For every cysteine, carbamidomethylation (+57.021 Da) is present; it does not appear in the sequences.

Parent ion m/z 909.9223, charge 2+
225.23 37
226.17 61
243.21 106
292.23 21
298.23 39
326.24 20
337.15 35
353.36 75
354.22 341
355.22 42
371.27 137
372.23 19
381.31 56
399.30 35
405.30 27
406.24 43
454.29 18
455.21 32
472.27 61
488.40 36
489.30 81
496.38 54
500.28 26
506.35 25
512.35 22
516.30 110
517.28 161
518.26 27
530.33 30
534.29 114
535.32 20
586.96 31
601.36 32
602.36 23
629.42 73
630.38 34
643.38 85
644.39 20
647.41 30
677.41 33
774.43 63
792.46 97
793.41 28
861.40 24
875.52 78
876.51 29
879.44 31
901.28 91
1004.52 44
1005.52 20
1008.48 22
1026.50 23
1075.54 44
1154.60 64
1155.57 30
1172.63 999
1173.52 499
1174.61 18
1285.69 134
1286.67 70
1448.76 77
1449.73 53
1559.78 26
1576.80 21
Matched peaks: 1172.63 y10, 1173.52 y10 iso1, 354.22 b3-17, 517.28 b4-17, 371.27 b3, 1285.69 y11, 534.29 b4, 516.30 b4-18, 243.21 b2, 901.28 precursor-18^2, 643.38 y5, 875.52 y7, 1448.76 y12, 353.36 b3-18, 629.42 b5-18, 1286.67 y11 iso1, 1154.60 y10-18, 774.43 y6, 226.17 b2-17, 381.31 y3, 496.38 y4, 1449.73 y12 iso1, 1004.52 y8, 1075.54 y9, 355.22 b3-17 iso1, 225.23 b2-18, 586.96 y10^2, 647.41 b5, 876.51 y7 iso1, 518.26 b4-17 iso1, 1559.78 y13-17, 506.35 a4, 1576.80 y13, 644.39 y5 iso1, 535.32 b4 iso1, 1005.52 y8 iso1, 372.23 b3 iso1
Best candidate: QNQYIPAETMFDSFK
Certainty: 99%
Modified residues: none; Monoisotopic mass: 1817.8294 Da; Error: +0.3 ppm; Matched intensity: 81%; Bond coverage: 11 of 14; Observed mass: 1817.830 Da

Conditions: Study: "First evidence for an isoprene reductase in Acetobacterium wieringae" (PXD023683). The sample: organism: enrichment culture (Acetobacterium wieringae and Comamonas sp.); material: cells; medium: H2/bicarbonate minimal medium; treatment: isoprene; time: 10 days. The digestion used trypsin. Setup: Orbitrap Fusion Lumos, HCD. Low-resolution MS/MS; allow 0.5 m/z on fragment masses.